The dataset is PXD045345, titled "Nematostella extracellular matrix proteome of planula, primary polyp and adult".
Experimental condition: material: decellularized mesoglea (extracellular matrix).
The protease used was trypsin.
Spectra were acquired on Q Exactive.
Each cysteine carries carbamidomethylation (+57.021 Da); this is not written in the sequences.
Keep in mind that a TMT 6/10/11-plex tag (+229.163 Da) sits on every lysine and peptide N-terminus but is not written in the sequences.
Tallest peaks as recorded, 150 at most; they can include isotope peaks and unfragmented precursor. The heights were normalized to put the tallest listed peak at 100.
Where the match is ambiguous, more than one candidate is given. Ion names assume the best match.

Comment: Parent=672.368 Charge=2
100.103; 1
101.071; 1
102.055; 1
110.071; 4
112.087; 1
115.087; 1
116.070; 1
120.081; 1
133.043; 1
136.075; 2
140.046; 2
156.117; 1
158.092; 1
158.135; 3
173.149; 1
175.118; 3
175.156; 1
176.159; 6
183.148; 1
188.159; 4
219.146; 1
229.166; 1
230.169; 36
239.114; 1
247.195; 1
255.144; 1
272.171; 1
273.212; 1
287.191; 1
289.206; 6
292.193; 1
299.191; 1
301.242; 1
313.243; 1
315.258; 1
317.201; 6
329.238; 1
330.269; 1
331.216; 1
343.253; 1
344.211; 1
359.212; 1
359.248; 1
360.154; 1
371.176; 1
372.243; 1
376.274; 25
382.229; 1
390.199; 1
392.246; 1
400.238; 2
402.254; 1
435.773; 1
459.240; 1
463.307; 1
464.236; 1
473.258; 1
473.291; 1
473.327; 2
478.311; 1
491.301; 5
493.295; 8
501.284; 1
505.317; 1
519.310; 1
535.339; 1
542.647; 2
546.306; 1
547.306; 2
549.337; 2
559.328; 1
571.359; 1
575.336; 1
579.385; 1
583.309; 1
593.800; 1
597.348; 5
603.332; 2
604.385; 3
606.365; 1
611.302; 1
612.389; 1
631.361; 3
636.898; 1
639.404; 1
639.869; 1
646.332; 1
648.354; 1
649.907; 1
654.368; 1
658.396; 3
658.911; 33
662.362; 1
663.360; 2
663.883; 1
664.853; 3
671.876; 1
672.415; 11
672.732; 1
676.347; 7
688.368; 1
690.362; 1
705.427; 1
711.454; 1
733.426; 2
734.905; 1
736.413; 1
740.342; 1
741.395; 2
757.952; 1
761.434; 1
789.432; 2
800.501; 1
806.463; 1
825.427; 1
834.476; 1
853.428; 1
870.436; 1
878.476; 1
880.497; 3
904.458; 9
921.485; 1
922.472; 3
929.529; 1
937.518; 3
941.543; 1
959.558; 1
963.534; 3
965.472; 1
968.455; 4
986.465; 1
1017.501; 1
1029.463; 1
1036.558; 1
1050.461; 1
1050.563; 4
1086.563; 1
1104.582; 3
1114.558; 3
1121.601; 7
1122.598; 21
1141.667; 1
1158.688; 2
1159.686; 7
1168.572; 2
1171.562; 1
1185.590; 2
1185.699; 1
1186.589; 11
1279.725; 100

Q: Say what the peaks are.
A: 376.274 is y1, 491.301 is y2, 604.385 is y3, 733.426 is y4, 880.497 is y5, 317.201 is b1, 464.236 is b2, 611.302 is b3, 740.342 is b4, 853.428 is b5, 968.455 is b6, 359.248 is y1-NH3, 473.291 is y2-H2O, 963.534 is y6-CH4SO, 400.238 is b2-CH4SO, 547.306 is b3-CH4SO, 676.347 is b4-CH4SO, 789.432 is b5-CH4SO, 904.458 is b6-CH4SO, 289.206 is a1, 583.309 is a3, 663.360 is precursor-H2O(2+), 102.055 is imm(E), 120.081 is imm(F), 230.169 is cleaved tag

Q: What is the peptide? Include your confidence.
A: SM(+15.99)FEIDK
Confidence in the match: near certain, 99%

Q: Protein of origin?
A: VWFA domain-containing protein (NEMVEDRAFT_v1g207953, A7S7E3), residues 3782 to 3788.

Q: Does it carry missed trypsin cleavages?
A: The peptide contains none.

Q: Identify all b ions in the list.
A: b1, b2, b3, b4, b5 and b6.

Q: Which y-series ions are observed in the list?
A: y1, y2, y3, y4 and y5.